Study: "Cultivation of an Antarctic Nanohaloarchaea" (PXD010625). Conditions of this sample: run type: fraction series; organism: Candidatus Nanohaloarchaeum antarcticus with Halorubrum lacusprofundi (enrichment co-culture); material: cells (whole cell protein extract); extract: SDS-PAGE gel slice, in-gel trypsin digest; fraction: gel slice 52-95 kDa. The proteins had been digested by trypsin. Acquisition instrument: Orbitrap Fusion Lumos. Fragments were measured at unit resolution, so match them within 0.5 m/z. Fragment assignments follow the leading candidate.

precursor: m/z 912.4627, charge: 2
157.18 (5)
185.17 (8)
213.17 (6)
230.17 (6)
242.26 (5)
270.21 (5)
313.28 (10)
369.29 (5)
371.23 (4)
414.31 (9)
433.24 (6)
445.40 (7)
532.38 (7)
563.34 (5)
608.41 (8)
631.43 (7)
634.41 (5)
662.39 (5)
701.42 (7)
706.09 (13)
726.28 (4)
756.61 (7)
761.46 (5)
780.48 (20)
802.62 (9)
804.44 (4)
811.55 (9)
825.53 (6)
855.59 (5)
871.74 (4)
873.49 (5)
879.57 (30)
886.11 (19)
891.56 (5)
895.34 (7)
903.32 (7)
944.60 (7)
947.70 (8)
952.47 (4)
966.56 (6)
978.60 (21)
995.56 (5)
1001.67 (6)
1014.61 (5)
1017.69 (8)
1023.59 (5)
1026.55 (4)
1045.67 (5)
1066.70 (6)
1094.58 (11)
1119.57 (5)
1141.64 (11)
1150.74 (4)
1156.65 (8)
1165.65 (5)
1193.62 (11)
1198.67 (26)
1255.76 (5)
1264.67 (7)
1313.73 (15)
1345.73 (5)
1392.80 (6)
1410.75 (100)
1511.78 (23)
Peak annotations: 445.40: y5+; 780.48: y7+; 879.57: y8+; 978.60: y9+; 1141.64: y10+; 1198.67: y11+; 1313.73: y12+; 1410.75: y13+; 706.09: y13++; 1511.78: y14+; 756.61: y14++; 185.17: b2+; 313.28: b3+; 414.31: b4+; 371.23: y4-NH3+; 1392.80: y13-H2O+; 811.55: y15-H2O++; 1026.55: b10-H2O+; 157.18: a2+
Potential peptides:
1. ALQTPDGYVVD[+57.0215]YGAVAK | 0.75